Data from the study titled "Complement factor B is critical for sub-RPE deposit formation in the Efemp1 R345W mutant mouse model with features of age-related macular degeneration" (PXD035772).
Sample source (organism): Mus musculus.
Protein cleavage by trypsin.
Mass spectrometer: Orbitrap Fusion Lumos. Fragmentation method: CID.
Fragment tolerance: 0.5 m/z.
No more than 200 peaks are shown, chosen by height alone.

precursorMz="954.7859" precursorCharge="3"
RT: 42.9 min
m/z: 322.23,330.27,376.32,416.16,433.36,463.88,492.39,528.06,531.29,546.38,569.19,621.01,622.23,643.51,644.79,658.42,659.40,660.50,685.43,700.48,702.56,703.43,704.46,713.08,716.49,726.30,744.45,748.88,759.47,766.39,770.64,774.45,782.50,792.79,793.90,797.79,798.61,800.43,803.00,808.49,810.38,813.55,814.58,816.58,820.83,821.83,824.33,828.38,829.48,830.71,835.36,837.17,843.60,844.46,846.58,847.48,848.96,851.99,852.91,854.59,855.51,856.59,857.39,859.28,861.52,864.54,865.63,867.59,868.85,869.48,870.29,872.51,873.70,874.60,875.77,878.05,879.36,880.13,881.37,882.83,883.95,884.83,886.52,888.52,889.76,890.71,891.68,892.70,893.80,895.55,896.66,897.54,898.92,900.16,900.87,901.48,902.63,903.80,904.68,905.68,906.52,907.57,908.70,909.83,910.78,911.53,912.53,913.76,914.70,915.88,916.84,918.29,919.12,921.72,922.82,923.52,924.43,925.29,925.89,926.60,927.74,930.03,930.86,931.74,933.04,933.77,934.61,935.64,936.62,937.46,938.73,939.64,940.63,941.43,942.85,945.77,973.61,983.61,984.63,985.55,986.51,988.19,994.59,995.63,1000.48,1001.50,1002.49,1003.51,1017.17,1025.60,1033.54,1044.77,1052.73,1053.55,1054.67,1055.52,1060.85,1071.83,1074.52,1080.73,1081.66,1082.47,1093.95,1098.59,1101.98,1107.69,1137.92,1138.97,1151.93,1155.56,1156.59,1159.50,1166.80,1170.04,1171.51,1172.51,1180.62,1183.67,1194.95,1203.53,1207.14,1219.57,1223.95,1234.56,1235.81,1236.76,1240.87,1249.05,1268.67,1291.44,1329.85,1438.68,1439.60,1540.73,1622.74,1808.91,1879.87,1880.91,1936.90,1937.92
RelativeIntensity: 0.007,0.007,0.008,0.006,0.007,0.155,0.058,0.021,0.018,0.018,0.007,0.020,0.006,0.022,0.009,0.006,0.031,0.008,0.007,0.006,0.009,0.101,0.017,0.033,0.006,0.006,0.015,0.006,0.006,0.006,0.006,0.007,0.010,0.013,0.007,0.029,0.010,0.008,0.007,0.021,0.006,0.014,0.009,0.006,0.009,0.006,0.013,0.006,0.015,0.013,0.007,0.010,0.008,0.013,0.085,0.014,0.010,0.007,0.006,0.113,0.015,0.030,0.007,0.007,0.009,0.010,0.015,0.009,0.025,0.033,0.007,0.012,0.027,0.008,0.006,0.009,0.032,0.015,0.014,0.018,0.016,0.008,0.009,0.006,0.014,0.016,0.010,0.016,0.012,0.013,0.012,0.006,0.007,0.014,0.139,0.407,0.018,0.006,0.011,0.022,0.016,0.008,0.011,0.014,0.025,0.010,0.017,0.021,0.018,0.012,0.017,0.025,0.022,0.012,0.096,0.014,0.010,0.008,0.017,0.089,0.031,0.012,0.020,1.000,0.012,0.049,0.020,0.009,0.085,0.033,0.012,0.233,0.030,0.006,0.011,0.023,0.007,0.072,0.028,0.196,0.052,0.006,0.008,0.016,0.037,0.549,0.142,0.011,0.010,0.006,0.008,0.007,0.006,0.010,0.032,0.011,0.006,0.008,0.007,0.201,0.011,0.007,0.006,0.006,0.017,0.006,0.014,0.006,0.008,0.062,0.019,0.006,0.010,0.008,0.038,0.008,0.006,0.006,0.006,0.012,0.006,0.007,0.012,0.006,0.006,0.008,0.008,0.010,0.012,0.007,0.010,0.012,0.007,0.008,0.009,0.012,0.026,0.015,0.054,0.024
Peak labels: 659.40 y4, 926.60 y7, 463.88 y7 2+, 983.61 y8, 492.39 y8 2+, 1054.67 y9, 528.06 y9 2+, 621.01 y11 2+, 713.08 y13 2+, 846.58 y16 2+, 931.74 y18 2+, 1080.73 y21 2+, 703.43 b5, 1001.50 b8, 1171.51 b10, 1879.87 b18, 1936.90 b19, 922.82 y18-H2O 2+ or y18-NH3 2+, 660.50 y4 isotope, 704.46 b5 isotope, 927.74 y7 isotope, 984.63 y8 isotope, 1002.49 b8 isotope, 1055.52 y9 isotope, 1172.51 b10 isotope, 1880.91 b18 isotope, 1937.92 b19 isotope
Suggested sequence: (+229.16)-GEDGDP(+15.99)GQP(+15.99)GPP(+15.99)GPSGEAGPP(+15.99)GP(+15.99)P(+15.99)GK(+229.16) (35%); (+229.16)-GEDGDP(+15.99)GQP(+15.99)GPP(+15.99)GPSGEAGP(+15.99)P(+15.99)GPP(+15.99)GK(+229.16) (15%); (+229.16)-GEDGDP(+15.99)GQPGP(+15.99)P(+15.99)GPSGEAGPP(+15.99)GP(+15.99)P(+15.99)GK(+229.16) (10%); (+229.16)-GEDGDP(+15.99)GQPGP(+15.99)P(+15.99)GPSGEAGP(+15.99)P(+15.99)GPP(+15.99)GK(+229.16) (5%)
Localization is not certain.